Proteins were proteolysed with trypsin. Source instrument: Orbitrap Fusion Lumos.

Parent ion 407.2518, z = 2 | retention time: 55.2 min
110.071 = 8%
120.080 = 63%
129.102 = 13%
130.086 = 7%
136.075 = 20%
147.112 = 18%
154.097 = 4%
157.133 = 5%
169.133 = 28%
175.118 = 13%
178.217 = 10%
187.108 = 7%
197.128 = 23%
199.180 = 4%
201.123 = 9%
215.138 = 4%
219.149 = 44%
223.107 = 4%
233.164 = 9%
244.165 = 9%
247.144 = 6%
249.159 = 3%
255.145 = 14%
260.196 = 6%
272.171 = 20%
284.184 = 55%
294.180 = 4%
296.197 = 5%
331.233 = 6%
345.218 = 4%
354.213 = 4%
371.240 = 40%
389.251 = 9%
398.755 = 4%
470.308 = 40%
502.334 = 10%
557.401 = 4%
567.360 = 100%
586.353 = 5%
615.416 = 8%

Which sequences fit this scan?
- VFPVVPR | 99%

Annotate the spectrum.
120.080 is Imm-F | 169.133 is PV-CO internal | 175.118 is y1 | 197.128 is PV internal | 219.149 is a2 | 247.144 is b2 | 255.145 is y2-NH3 | 272.171 is y2 | 284.184 is y5^2+ | 296.197 is PVV internal | 354.213 is y3-NH3 | 371.240 is y3 | 470.308 is y4 | 567.360 is y5

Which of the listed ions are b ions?
b2.